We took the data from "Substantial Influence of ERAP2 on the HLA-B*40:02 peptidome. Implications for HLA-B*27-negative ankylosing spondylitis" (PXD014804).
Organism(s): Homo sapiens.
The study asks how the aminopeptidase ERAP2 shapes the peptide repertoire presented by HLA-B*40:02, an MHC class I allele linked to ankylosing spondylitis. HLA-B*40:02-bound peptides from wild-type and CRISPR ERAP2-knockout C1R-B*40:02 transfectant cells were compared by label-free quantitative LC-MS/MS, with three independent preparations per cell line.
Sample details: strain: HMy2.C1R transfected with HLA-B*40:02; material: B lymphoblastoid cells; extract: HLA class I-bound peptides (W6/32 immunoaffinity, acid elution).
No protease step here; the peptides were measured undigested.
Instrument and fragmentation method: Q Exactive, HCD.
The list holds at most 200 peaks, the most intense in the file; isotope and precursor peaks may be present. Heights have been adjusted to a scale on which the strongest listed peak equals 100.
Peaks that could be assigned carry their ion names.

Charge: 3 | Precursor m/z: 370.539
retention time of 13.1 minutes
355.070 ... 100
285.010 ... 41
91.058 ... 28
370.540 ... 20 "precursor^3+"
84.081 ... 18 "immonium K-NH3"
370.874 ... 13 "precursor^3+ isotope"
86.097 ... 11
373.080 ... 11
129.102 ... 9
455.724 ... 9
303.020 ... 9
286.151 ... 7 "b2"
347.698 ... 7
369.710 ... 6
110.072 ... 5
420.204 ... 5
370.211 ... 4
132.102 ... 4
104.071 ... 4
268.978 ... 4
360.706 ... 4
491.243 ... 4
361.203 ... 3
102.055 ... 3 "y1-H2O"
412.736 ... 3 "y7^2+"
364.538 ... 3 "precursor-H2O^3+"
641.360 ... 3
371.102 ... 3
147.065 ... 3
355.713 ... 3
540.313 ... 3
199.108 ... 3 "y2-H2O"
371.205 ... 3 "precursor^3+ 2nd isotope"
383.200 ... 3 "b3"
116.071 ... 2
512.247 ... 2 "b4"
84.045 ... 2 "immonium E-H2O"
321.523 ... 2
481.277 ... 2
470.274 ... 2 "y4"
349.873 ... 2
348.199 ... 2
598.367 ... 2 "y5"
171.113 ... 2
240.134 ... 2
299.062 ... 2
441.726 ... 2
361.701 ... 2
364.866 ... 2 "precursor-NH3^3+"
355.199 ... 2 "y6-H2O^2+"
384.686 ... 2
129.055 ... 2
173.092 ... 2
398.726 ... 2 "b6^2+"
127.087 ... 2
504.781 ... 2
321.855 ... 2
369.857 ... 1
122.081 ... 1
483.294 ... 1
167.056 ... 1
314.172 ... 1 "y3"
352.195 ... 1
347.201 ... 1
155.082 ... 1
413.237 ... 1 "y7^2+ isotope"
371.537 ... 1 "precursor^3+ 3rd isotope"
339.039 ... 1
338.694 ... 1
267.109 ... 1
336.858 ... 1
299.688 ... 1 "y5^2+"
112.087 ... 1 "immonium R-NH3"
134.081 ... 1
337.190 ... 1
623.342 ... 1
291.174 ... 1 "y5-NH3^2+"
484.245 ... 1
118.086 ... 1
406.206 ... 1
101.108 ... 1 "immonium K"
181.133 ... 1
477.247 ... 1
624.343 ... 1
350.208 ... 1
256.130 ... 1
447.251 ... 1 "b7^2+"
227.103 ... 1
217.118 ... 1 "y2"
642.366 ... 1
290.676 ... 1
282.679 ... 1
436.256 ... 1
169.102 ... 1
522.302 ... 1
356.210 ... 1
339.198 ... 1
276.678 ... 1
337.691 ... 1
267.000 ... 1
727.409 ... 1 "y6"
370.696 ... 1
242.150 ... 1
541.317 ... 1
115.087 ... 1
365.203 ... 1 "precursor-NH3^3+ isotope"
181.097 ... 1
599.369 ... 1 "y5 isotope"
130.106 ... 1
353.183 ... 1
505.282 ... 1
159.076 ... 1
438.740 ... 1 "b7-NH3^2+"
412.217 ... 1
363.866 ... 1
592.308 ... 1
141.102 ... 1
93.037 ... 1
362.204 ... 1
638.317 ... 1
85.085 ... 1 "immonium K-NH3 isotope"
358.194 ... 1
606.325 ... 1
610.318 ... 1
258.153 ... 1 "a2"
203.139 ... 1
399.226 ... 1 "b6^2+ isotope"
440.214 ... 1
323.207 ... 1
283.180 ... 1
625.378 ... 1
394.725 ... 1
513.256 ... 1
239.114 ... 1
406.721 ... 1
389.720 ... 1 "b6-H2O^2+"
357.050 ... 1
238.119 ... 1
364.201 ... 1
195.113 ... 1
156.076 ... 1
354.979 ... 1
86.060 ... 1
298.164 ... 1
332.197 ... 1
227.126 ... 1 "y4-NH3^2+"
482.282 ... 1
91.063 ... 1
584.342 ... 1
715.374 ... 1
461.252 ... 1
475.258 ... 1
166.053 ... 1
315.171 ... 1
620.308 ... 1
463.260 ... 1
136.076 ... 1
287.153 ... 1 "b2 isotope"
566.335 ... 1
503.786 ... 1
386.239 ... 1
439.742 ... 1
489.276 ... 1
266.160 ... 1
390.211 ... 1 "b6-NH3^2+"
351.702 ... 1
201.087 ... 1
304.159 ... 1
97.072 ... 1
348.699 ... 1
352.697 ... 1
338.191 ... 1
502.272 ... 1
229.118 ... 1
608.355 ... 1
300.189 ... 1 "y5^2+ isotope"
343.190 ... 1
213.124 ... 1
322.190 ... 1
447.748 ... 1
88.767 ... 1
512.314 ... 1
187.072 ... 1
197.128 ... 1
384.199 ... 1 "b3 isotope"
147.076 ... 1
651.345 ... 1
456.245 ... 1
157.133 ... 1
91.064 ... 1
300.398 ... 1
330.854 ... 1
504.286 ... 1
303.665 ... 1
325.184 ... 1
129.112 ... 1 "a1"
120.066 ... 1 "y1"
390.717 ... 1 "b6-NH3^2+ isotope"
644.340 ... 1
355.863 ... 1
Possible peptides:
- REPEKRPPT - strong
Chemical formula: C47H80N16O15 | Cleavages seen: 7 of 8 | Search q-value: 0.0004 | Source protein: Dolichyl-diphosphooligosaccharide--protein glycosyltransferase subunit 2 (RPN2, P04844) | Precursor neutral mass: 1108.595 Da | Residues whose order the peaks leave open: R1-E2